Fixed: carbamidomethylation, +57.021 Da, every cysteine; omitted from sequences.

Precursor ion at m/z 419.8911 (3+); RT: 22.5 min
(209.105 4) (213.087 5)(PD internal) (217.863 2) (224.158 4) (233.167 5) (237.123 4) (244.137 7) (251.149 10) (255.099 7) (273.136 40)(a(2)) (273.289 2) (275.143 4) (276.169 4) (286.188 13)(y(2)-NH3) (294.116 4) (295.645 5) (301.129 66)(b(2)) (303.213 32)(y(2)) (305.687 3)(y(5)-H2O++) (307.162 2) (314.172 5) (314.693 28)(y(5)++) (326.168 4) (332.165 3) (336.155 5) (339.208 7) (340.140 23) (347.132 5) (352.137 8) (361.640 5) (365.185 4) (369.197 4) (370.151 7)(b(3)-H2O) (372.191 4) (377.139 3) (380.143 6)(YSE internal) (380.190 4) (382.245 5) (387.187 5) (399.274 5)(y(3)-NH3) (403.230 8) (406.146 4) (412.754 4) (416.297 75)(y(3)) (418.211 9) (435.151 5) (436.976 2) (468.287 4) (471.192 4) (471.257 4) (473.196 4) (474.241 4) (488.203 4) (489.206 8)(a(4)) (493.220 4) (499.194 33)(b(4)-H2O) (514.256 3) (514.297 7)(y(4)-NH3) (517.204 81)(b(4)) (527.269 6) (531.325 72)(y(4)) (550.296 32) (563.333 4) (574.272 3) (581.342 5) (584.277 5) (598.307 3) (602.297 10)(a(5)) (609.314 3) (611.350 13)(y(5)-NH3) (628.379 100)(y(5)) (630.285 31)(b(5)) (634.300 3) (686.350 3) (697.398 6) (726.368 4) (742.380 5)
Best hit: HYSELPDIKR, 0.99
PTMs: none | Calculated mass: 1256.6513 Da | Bond coverage: 6 of 9 | Measured neutral mass: 1256.651 Da

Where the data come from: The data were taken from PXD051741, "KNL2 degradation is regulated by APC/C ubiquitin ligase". The origin of the sample is Arabidopsis thaliana. Experimental condition: extract: IgG bead affinity purification, in-gel tryptic digest. Proteins were cut into peptides with trypsin. Tandem mass spectra were obtained on maXis.